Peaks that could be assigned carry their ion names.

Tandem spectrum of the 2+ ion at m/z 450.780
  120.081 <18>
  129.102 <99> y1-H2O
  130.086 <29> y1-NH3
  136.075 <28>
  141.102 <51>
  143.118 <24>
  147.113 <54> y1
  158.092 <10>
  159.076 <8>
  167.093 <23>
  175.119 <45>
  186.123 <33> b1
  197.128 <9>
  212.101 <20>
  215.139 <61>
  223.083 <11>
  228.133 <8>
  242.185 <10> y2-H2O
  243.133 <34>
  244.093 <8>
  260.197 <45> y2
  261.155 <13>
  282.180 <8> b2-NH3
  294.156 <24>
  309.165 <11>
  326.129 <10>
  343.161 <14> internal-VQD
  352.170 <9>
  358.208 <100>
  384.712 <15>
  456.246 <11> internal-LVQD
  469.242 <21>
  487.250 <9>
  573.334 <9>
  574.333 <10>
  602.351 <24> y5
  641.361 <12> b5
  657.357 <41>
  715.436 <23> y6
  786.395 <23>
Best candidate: [Carbamidomethyl]-KLVQDIK (confidence 85%); alternatively K[Carbamidomethyl]LVQDIK (confidence 5%)
Modified residues: carbamidomethylation on the N-terminus; Cleavages seen: 4 of 6; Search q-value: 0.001

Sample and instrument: The biological source of the sample is Arabidopsis thaliana. The sample: material: anthers; time: flower stage 12-15; extract: immunoprecipitate. Protease used: trypsin. Instrument: LTQ, HCD.